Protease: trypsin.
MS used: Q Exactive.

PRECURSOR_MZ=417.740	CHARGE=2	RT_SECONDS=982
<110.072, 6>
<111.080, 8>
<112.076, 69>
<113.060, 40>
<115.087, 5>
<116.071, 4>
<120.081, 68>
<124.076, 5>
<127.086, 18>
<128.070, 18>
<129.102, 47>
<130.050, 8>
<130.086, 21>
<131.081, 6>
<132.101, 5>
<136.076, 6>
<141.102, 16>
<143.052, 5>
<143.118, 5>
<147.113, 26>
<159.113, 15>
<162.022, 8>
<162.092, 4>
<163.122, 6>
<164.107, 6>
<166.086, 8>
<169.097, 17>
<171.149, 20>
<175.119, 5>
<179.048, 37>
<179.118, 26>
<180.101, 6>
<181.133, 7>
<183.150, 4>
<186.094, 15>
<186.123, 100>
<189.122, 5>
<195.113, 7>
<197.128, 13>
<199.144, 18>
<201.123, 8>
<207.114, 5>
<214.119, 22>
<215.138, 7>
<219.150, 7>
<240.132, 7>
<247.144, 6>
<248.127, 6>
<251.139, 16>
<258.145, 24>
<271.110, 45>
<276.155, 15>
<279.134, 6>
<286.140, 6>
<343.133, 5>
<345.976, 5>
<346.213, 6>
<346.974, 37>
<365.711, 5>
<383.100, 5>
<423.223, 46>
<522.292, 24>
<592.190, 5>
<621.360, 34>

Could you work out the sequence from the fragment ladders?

A precursor at m/z 417.740 with charge 2+ means a neutral mass of 833.465 Da.

Starting from water plus a proton (19.018), the y series reads from the C-terminus:
y1 147.113: +128.095 = K
y2 276.155: +129.042 = E
y3 423.223: +147.068 = F
y4 522.292: +99.069 = V
y5 621.360: +99.068 = V
Between the last y ion and the whole peptide (MH+): 213.11 = maybe G + R, or N + V; order not shown

These singly charged ions give only part of the sequence: [gap 213.11]VVFEK.

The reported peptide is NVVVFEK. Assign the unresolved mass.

NV accounts for the 213.11 gap (calc. 213.111).
The whole peptide comes to 833.465 Da, against 833.465 measured.

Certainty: very high
Assignments: immonium F = 120.081; y1-H2O = 129.102; y1-NH3 = 130.086; y1 = 147.113; a2 = 186.123; b2 = 214.119; y2-H2O = 258.145; y2 = 276.155; int. VVF = 346.213; y3 = 423.223; y4 = 522.292; y5 = 621.360